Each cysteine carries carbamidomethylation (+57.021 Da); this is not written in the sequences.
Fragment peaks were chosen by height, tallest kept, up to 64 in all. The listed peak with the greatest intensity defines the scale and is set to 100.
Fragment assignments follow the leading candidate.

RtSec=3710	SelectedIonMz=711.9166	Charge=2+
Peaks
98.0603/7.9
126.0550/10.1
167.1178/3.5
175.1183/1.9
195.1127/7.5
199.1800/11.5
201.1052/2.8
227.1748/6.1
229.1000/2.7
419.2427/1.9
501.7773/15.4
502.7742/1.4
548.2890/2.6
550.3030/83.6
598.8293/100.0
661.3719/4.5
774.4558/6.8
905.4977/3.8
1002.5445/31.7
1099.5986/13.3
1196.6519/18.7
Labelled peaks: 598.83 y10^2, 550.30 y9^2, 1002.54 y8, 1196.65 y10, 501.78 y8^2, 1099.60 y9, 199.18 a2, 195.11 internal PP, 774.46 y6, 227.17 b2, 661.37 y5, 905.50 y7, 167.12 internal PP-CO, 201.11 internal PM-CO, 229.10 internal PM, 548.29 y4, 419.24 y3, 175.12 y1
Putative peptide: IIPPPMLIEMLR
Confidence: almost certain, 99%
Alternative assignments: none close
PTMs: none | Elemental formula: C66H115N15O15S2 | Error: +3.4 ppm | Intensity explained: 94% | Backbone bonds with an ion: 9 of 11 | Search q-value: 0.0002 | Observed mass: 1421.819 Da | Residues whose order the peaks leave open: M10-L11

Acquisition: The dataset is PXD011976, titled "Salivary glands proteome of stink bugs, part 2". The sample derives from Nezara viridula. Sample conditions: material: salivary glands; sex and stage: mature female; extract: soluble protein extract, trypsin digest. The protein sample was treated with trypsin for digestion. The spectra were recorded on Q Exactive Plus.